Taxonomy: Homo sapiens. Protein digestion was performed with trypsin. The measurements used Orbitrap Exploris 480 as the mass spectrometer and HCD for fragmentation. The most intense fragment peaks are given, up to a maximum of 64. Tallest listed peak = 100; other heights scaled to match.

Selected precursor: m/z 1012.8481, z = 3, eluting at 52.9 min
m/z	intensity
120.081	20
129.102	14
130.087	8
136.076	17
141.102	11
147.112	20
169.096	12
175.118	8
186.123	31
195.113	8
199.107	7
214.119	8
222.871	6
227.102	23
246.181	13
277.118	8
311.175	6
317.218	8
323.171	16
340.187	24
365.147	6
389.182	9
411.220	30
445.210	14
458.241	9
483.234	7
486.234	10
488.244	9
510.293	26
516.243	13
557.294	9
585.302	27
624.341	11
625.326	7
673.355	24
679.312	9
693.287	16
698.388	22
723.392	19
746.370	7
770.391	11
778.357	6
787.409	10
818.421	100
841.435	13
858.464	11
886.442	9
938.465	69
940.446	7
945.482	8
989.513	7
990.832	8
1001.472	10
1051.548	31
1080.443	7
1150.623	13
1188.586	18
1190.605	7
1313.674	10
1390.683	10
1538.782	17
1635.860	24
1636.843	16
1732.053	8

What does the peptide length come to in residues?
Length: 27 residues.

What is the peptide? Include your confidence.
NVPEIAVYPAFEAPPQYVLPTYEMAVK (confidence 0.99)

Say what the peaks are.
mz,ion
120.081,F immonium
129.102,y1-H2O
130.087,y1-NH3
136.076,Y immonium
141.102,int PA-CO
147.112,y1
169.096,int PA
186.123,a2
195.113,int PP
199.107,int PT
214.119,b2
227.102,int PE
246.181,y2
277.118,int FE
311.175,b3
317.218,y3
323.171,int PPQ
340.187,int PEI
389.182,int PQY
445.210,int PAFE
486.234,int PPQY
510.293,int PEIAV
516.243,int PAFEA
585.302,int PPQYV
624.341,b6
673.355,int PEIAVY
693.287,int PTYEMA
698.388,int PPQYVL
723.392,b7
818.421,y14 2+
938.465,y8
1051.548,y9
1150.623,y10
1313.674,y11
1538.782,y13
1635.860,y14

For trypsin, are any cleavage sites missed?
No site was missed.